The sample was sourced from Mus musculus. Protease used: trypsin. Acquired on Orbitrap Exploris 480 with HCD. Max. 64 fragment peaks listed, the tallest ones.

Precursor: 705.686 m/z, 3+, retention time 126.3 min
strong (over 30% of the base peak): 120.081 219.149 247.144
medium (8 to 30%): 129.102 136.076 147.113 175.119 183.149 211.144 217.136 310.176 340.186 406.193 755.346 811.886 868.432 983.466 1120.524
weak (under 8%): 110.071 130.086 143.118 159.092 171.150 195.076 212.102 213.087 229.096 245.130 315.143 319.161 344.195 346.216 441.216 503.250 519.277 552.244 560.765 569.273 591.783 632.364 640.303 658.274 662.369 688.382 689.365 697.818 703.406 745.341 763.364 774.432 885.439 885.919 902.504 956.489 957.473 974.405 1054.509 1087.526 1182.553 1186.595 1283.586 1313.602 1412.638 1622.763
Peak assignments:
| m/z | ion |
|---|---|
| 147.113 | y1 +K |
| 310.176 | y2 +Y |
| 441.216 | y3 +M |
| 569.273 | y4 +Q |
| 755.346 | y5 +W |
| 868.432 | y6 +I |
| 983.466 | y7 +D |
| 1120.524 | y8 +H |
| 560.765 | y8^2+ |
| 1283.586 | y9 +Y |
| 1412.638 | y10 +E |
| 763.364 | y11^2+ +I |
| 1622.763 | y12 +P |
| 811.886 | y12^2+ |
| 247.144 | b2 +FV |
| 346.216 | b3 +V |
| 129.102 | y1-H2O |
| 130.086 | y1-NH3 |
| 552.244 | y4-NH3 |
| 697.818 | y10-H2O^2+ |
| 219.149 | a2 |
| 183.149 | int. PI-CO |
| 211.144 | int. PI |
| 245.130 | int. FP |
| 315.143 | int. WQ |
| 340.186 | int. PIE |
| 344.195 | int. VFP |
| 503.250 | int. PIEY |
| 110.071 | immonium H |
| 120.081 | immonium F |
| 136.076 | immonium Y |
| 159.092 | immonium W |
Suggested sequence: FVVFPIEYHDIWQMYK [99%]
Calculated mass: 2114.0336 Da
Cleavages seen: 14 of 15
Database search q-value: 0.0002
Protein match: Ribonucleoside-diphosphate reductase subunit M2 (Rrm2, P11157)
Residues the ladder does not order: F1-V2